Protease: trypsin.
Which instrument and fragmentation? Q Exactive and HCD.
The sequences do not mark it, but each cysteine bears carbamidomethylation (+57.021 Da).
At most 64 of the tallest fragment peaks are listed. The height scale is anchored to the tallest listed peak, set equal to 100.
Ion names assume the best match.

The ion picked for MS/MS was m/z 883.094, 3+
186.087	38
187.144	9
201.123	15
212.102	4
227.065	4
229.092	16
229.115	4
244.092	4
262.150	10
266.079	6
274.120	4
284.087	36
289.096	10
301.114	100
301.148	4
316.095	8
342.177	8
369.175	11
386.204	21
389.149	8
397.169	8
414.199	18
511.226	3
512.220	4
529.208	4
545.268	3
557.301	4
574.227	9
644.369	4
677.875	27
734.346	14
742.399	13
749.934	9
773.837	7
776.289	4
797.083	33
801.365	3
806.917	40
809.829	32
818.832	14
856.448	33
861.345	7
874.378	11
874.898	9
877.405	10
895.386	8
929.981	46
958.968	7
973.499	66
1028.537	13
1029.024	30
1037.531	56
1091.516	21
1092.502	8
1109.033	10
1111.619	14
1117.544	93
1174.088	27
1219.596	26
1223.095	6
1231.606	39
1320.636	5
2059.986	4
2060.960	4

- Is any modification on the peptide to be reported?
  Nope.

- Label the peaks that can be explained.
  y5 644.369, y9 1111.619, y11^2 677.875, y12^2 742.399, y13^2 806.917, y14^2 856.448, y15^2 929.981, y16^2 973.499, y17^2 1037.531, y18^2 1117.544, y19^2 1174.088, y20^2 1231.606, b2 186.087, b3 301.114, b4 414.199, b5 574.227, y3-NH3 386.204, y17-H2O^2 1028.537, y17-NH3^2 1029.024, y18-NH3^2 1109.033, y20-NH3^2 1223.095, b3-NH3 284.087, b4-NH3 397.169, int. QD 244.092, int. LC 274.120, int. CQ 289.096, int. DLC 389.149

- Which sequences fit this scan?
  GQDLCQSFVEESRPQIEQIIDR
Chance of being right: 0.99

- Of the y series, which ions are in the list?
  y5, y9, y11, y12, y13, y14, y15, y16, y17, y18, y19 and y20.

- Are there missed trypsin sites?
  No missed sites.

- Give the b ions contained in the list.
  b2, b3, b4 and b5.

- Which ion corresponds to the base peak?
  m/z 301.114 is due to b3, that is, the first 3 residues (GQD), charge 1+.